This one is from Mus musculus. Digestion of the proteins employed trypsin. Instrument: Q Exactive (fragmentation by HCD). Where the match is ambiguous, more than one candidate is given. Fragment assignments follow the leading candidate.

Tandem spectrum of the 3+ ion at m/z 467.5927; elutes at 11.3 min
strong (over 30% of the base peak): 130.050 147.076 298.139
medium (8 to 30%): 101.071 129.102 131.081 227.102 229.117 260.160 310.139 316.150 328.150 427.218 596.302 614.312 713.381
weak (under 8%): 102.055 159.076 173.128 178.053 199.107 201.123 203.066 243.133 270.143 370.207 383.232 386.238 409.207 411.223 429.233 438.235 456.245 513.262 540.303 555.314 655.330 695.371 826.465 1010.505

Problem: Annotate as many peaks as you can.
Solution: [(147.076, "y1 +Q"), (260.160, "y2 +L"), (159.076, "b2 +SA"), (513.262, "b5 +KPE"), (614.312, "b6 +T"), (713.381, "b7 +V"), (826.465, "b8 +I"), (130.050, "y1-17"), (243.133, "y2-17"), (270.143, "b3-17"), (596.302, "b6-18"), (695.371, "b7-18"), (1010.505, "b10-18"), (131.081, "a2"), (173.128, "int. TV-28"), (199.107, "int. PE-28"), (201.123, "int. TV"), (203.066, "int. DS"), (227.102, "int. PE"), (229.117, "int. ID"), (298.139, "int. IDS-18"), (310.139, "int. PET-18"), (316.150, "int. IDS"), (328.150, "int. PET"), (427.218, "int. PETV"), (429.233, "int. TVID"), (456.245, "int. KPET"), (540.303, "int. PETVI"), (655.330, "int. PETVID"), (101.071, "Q immonium"), (102.055, "E immonium")]

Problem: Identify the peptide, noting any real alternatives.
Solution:
  SAKPETVIDSLLQ, confident

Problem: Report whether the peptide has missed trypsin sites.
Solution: No, none.

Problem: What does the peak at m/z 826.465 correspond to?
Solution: Identity of m/z 826.465: b8 - the first 8 residues (SAKPETVI), charge 1+.

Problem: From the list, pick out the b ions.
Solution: b2, b5, b6, b7 and b8.